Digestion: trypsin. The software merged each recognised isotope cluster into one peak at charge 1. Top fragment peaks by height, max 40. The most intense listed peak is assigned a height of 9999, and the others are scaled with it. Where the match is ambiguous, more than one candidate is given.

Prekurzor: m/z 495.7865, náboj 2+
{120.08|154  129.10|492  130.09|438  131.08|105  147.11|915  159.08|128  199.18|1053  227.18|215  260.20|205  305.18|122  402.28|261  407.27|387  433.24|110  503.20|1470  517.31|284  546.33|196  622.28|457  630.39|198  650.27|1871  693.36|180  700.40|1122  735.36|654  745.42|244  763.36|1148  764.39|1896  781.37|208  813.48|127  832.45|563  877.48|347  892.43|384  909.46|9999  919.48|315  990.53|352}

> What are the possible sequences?
IIAM(+15.99)LQSAK
Chance of being right: 0.99
Not ruled out: none close

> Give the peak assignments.
764.39 y7 | 700.40 y7-CH4SO | 199.18 a2 | 147.11 y1 | 129.10 y1-H2O | 130.09 y1-NH3 | 877.48 y8 | 227.18 b2 | 546.33 y5 | 693.36 y6 | 813.48 y8-CH4SO | 305.18 y3 | 433.24 y4